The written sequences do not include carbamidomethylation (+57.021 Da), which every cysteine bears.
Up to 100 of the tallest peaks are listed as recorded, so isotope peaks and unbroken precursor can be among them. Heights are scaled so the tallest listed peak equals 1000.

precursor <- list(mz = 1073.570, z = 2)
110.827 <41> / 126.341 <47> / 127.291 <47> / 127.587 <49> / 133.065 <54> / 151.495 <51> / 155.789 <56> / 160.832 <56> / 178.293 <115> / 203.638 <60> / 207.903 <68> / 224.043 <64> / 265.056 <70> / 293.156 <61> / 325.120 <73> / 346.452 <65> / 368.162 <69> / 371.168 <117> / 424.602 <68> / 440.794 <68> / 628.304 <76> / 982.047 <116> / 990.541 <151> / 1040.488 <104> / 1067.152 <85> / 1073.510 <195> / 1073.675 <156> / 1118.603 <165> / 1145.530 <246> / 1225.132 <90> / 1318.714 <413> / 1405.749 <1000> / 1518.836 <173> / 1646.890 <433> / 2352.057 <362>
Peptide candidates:
1. SGLNQGAISSLQSSDILNLTK	90%
Molecular formula: C90H156N26O34
Calculated mass: 2145.1277 Da
Intensity explained: 50%
Bond coverage: 6 of 20
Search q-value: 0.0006
Source protein: E3 ubiquitin-protein ligase HECTD1 (Hectd1, Q69ZR2)
Taxon: Mus musculus
Identified fragments:
371.168: NQGA internal
628.304: b7
990.541: y9
1118.603: y10
1318.714: y12
1405.749: y13
1518.836: y14
1646.890: y16

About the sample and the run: The sample originates from Mus musculus. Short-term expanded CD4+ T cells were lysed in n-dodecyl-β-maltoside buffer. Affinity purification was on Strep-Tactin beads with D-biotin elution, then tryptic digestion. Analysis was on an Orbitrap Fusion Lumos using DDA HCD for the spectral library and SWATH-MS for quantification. Sample conditions: material: CD4+ effector T cells; extract: Strep-Tactin affinity purification of PD-1 complexes. Protein digestion was performed with trypsin. Spectra from Orbitrap Fusion Lumos. These are deconvoluted peaks, so an ion of higher charge, the precursor included, can appear at its 1+ m/z.